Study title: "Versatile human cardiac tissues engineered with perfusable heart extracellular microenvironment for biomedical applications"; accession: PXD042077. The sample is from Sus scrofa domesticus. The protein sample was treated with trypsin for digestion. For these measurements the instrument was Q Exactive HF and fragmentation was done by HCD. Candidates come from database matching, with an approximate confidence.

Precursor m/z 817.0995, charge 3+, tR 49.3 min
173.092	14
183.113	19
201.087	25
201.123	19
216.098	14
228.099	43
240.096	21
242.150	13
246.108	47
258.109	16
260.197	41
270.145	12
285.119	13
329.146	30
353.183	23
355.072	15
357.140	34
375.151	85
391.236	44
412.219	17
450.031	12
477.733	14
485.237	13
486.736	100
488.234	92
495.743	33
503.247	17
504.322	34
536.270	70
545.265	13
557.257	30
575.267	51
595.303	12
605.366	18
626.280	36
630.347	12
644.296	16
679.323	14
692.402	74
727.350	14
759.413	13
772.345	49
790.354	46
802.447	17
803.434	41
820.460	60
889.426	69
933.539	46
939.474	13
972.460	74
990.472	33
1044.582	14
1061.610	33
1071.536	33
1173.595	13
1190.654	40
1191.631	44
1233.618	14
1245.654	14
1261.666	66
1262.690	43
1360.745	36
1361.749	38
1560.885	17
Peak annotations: 488.234 (b(4)), 375.151 (b(3)), 972.460 (b(9)-H2O), 692.402 (y(6)), 889.426 (b(8)), 1261.666 (y(11)), 820.460 (y(7)), 575.267 (b(5)), 772.345 (b(7)-H2O), 246.108 (b(2)), 933.539 (y(8)), 790.354 (b(7)), 391.236 (y(3)), 228.099 (b(2)-H2O), 260.197 (y(2)), 803.434 (y(7)-NH3), 1190.654 (y(10)), 1361.749 (y(12) isotope), 1360.745 (y(12)), 504.322 (y(4)), 357.140 (b(3)-H2O), 1071.536 (b(10)-H2O), 1061.610 (y(9)), 990.472 (b(9)), 557.257 (b(5)-H2O), 329.146 (int. AEQ), 201.087 (int. AE), 240.096 (int. EQ-H2O), 183.113 (int. LS-H2O), 201.123 (int. LS), 605.366 (y(5)), 1560.885 (y(14)), 802.447 (y(7)-H2O), 258.109 (int. EQ), 644.296 (b(6)-H2O), 216.098 (int. SQ), 173.092 (int. AE-CO), 1044.582 (y(9)-NH3), 242.150 (int. QL)
Best match: [Carbamidomethyl]-TSELSSQVTVVAEQLQSTIMLK 70%
Precursor neutral mass: 2448.277 Da